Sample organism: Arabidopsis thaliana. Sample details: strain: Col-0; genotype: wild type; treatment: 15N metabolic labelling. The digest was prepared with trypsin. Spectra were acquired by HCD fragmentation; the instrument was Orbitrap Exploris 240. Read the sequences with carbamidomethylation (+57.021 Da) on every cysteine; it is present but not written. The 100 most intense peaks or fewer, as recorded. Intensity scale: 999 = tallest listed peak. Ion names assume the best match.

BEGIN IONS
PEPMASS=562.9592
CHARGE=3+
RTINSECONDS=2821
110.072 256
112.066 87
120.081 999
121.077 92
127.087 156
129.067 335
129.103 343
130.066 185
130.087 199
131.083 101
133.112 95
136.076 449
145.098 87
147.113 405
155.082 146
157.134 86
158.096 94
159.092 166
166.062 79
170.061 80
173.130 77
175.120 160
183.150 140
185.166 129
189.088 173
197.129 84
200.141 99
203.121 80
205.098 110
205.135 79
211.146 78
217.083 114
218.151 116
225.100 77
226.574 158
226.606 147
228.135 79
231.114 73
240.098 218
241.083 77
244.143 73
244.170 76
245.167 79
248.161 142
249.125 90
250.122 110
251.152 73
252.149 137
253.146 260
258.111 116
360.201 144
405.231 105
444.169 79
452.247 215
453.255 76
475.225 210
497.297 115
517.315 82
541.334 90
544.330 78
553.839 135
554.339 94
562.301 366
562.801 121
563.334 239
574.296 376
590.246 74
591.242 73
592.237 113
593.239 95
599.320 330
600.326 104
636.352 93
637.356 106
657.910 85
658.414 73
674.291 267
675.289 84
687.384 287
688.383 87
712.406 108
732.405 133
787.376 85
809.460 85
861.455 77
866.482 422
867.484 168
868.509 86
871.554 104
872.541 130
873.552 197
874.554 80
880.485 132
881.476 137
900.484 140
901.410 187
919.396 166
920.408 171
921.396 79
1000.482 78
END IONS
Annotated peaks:
* 175.120 = y1
* 360.201 = y3
* 475.225 = y4
* 574.296 = y5
* 687.384 = y6
* 900.484 = y8
* 225.100 = b2
* 674.291 = b6
* 787.376 = b7
* 901.410 = b8
* 1000.482 = b9
* 158.096 = y1-NH3
* 110.072 = imm. H
* 120.081 = imm. F
* 675.289 = b6 iso1
* 688.383 = y6 iso1
Proposed peptide: SHTSNFLNVLVDANR, secure, 99%
PTMs: none
Elemental formula: C72H115N23O24
Theoretical neutral mass: 1685.8485 Da
Precursor mass error: +4.3 ppm
Backbone bonds with an ion: 9 of 14
Measured neutral mass: 1685.856 Da
Specificity: one end was not made by the enzyme
Order not fixed by the main ion series: S1-H2, T3-F6, A13-N14